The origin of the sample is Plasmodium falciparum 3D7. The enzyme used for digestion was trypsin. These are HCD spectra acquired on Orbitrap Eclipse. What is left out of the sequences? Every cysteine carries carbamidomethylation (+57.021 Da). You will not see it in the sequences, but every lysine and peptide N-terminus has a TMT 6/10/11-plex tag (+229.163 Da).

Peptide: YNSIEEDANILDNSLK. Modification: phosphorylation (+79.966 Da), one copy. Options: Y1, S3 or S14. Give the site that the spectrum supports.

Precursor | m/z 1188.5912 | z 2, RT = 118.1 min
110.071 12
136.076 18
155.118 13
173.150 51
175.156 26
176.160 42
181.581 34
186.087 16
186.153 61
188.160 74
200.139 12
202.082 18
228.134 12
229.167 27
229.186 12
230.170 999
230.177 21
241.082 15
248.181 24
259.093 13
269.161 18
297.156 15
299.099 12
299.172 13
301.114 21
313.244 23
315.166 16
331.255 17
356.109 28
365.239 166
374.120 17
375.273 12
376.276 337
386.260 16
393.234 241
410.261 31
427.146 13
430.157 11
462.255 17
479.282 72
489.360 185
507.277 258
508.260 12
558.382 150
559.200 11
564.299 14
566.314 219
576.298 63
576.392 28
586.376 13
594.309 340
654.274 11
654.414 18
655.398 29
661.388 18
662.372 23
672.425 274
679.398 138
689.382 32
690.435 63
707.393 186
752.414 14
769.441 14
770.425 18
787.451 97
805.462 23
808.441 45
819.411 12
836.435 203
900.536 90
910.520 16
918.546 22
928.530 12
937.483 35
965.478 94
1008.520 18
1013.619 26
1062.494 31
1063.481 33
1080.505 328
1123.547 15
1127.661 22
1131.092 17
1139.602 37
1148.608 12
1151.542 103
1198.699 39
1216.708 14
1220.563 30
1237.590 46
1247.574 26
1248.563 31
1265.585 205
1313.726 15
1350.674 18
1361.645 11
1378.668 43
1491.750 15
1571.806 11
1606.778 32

The signal assigned to b3 at 594.309, b7 at 1080.505 and b9 at 1265.585 is compatible with S14 and not with S3. With the modification on S14 there is a fit to b2 at 507.277, b3 at 594.309 and b7 at 1080.505; with it on Y1 there is not. Assigned site S14: YNSIEEDANILDNS[+79.9663]LK.

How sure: 99%
Fragment annotation: immonium Y at 136.076, internal AN at 186.087, internal NI-CO at 200.139, internal NS at 202.082, internal NI at 228.134, cleaved tag at 230.170, internal EE-H2O at 241.082, internal EE at 259.093, internal NSI-H2O at 297.156, internal ANI at 299.172, internal DAN at 301.114, internal NSI at 315.166, internal EED-H2O at 356.109, a1 at 365.239, internal EED at 374.120, y1 at 376.276, b1 at 393.234, internal EDAN at 430.157, a2 at 479.282, y2 at 489.360, b2 at 507.277, y3-H3PO4 at 558.382, a3 at 566.314, b3-H2O at 576.298, b3 at 594.309, y4-H3PO4 at 672.425, a4 at 679.398, b4-H2O at 689.382, b4 at 707.393, y5-H3PO4 at 787.451, a5 at 808.441, b5-NH3 at 819.411, b5 at 836.435, y6-H3PO4 at 900.536, a6 at 937.483, b6 at 965.478, y7-H3PO4 at 1013.619, b7-H2O at 1062.494, b7-NH3 at 1063.481, b7 at 1080.505, a8 at 1123.547, y8-H3PO4 at 1127.661, parent-H3PO4++ at 1139.602, b8 at 1151.542, y9-H3PO4 at 1198.699, a9 at 1237.590, b9-H2O at 1247.574, b9-NH3 at 1248.563, b9 at 1265.585, y10-H3PO4 at 1313.726, a10 at 1350.674, b10-NH3 at 1361.645, b10 at 1378.668, b11 at 1491.750, y12-H3PO4 at 1571.806, b12 at 1606.778